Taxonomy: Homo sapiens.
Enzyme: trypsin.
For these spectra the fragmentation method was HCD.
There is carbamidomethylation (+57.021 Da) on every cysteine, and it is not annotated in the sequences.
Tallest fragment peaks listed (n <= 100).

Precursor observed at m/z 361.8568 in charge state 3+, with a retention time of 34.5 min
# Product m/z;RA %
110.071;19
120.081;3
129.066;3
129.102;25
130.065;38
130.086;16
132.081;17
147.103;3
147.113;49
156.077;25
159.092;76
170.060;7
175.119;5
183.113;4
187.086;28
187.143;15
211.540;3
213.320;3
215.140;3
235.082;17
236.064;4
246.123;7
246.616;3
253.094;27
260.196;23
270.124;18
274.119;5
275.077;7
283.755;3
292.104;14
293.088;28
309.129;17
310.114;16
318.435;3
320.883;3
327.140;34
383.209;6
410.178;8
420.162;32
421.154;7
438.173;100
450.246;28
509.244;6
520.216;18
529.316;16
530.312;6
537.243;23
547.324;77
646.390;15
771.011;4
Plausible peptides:
#1 HN[Deamidated]GQVWTLK	0.99
Mass error: -2.1 ppm; Intensity explained: 68%; Backbone bonds with an ion: 6 of 8; Source protein: Protein kinase C-binding protein NELL1 (NELL1, Q92832); Protein positions: 642-650; Taxon: Homo sapiens; Order not fixed by the main ion series: H1-N2, W6-T7
Assigned peaks:
110.071 imm. H
129.102 y1-H2O+
130.086 y1-NH3+
147.113 y1+
159.092 imm. W
187.143 int(TL-CO)
215.140 int(TL)
235.082 b2-H2O+
236.064 b2-NH3+
253.094 b2+
260.196 y2+
292.104 b3-H2O+
293.088 b3-NH3+
310.114 b3+
410.178 a4+
420.162 b4-H2O+
438.173 b4+
509.244 a5+
520.216 b5-NH3+
529.316 y4-H2O+
537.243 b5+
547.324 y4+
646.390 y5+